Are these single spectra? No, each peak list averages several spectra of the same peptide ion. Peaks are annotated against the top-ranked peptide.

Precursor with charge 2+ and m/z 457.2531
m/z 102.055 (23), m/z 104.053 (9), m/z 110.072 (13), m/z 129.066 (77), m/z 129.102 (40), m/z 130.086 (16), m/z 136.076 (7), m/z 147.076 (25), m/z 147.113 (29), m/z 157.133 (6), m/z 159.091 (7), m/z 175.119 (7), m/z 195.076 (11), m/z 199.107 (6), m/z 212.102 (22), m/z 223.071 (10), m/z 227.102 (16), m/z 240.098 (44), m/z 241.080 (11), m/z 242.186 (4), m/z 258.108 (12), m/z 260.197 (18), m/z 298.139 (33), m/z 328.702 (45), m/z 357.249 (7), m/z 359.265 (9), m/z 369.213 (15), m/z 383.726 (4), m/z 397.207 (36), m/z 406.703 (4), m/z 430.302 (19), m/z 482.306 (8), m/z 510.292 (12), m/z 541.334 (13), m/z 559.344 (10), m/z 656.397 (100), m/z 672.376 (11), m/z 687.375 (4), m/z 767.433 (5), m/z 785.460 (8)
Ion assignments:
147.113 y1
260.197 y2
359.265 y3
430.302 y4
559.344 y5
656.397 y6
328.702 y6^2
258.108 b2
129.102 y1-H2O
130.086 y1-NH3
242.186 y2-H2O
541.334 y5-H2O
767.433 y7-NH3
383.726 y7-H2O^2
240.098 b2-H2O
241.080 b2-NH3
102.055 a1
199.107 int(PE-CO)
227.102 int(PE)
298.139 int(PEA)
397.207 int(PEAV)
510.292 int(PEAVL)
Best hit: EQPEAVLK, 99%
Molecular formula: C40H68N10O14 | Calculated monoisotopic mass: 912.4916 Da | Explained intensity: 67% | Backbone bonds with an ion: 6 of 7

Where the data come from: The sample originates from Escherichia coli. The data were collected using HCD fragmentation.